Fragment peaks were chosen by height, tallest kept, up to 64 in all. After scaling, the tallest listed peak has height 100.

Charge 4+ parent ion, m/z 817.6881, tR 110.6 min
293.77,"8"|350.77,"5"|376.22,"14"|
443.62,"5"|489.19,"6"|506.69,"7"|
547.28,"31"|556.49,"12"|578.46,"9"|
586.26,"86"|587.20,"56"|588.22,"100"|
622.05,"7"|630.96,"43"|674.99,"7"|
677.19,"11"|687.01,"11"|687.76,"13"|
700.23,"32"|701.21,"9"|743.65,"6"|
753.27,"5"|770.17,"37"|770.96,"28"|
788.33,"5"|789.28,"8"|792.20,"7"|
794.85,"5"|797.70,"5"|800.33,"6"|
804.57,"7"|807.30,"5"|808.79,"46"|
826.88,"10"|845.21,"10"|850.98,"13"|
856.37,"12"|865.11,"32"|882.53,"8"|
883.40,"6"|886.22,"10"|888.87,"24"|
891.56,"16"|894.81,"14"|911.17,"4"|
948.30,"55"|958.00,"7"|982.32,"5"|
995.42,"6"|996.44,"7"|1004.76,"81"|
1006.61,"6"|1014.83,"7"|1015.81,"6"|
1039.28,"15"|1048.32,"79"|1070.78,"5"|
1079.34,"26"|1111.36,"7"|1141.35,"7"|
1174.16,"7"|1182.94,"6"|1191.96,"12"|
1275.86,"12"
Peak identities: {"293.77": "y3 2+", "350.77": "y4 2+", "376.22": "y1", "443.62": "y5 2+", "489.19": "y2", "556.49": "b8 2+", "586.26": "y3", "588.22": "b3", "630.96": "y9 2+", "687.76": "y10 2+", "700.23": "y4", "701.21": "y4 13C", "808.79": "y12 2+", "826.88": "b12 2+", "856.37": "y13-NH3 2+ or y13-H2O 2+", "865.11": "y13 2+", "882.53": "b13-H2O 2+", "886.22": "y5", "891.56": "b13 2+", "911.17": "b6", "948.30": "b14 2+", "958.00": "y14 2+", "1004.76": "b15 2+", "1039.28": "b16-H2O 2+", "1048.32": "b16 2+", "1079.34": "y16 2+", "1111.36": "b8", "1191.96": "b19 2+", "1275.86": "b20-H2O 2+"}
Best candidate: [TMT6plex]-ETQPPETVQNWIELLSGETWNPLK[TMT6plex]
Posterior probability: 99%
PTMs: a TMT 6/10/11-plex tag on the N-terminus and a TMT 6/10/11-plex tag on K24 | Elemental formula: C143[13C]8H233N33[15N]2O45 | Matched intensity: 66% | Species: Mus musculus | Precursor neutral mass: 3266.723 Da

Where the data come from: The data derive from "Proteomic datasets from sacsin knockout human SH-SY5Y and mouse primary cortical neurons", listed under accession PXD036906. Organism(s): Mus musculus. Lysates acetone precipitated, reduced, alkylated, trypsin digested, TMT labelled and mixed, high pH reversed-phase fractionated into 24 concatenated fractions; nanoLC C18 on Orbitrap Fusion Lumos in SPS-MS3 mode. The protein sample was treated with trypsin for digestion. The fragmentation method was CID. Fragment m/z values are accurate only to about 0.5.